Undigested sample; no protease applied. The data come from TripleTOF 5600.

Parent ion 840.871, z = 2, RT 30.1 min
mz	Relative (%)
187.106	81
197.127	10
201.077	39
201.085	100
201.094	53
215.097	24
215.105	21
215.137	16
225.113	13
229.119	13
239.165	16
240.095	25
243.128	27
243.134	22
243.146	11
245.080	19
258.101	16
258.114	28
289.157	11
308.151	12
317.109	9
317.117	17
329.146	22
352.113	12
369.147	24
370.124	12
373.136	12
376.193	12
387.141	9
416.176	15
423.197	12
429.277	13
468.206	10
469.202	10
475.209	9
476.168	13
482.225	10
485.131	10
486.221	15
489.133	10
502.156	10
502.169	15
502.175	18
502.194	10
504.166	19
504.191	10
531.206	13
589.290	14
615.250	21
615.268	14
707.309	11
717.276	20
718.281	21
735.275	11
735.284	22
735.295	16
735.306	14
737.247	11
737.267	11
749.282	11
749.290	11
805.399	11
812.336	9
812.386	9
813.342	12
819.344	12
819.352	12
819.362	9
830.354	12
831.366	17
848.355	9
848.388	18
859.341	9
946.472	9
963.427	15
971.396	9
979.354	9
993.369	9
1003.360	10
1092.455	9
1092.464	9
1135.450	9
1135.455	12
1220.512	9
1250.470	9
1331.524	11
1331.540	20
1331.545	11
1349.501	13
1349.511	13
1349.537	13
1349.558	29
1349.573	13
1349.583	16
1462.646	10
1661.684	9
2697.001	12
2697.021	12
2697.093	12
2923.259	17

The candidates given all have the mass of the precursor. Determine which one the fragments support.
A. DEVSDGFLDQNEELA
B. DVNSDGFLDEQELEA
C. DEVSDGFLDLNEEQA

Choose B, DVNSDGFLDEQELEA.

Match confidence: very high, 99%
Annotated peaks: 187.106 a2; 201.085 y2-H2O; 215.105 b2; 317.109 int. NSD; 329.146 b3; 373.136 int. DEQ; 416.176 b4; 486.221 int. LDEQ; 531.206 b5; 589.290 y5; 707.309 a7; 717.276 b7-H2O; 718.281 b7-NH3; 735.295 b7; 830.354 b8-H2O; 831.366 b8-NH3; 848.388 b8; 963.427 b9; 1092.455 b10; 1220.512 b11; 1331.540 b12-H2O; 1349.558 b12; 1462.646 b13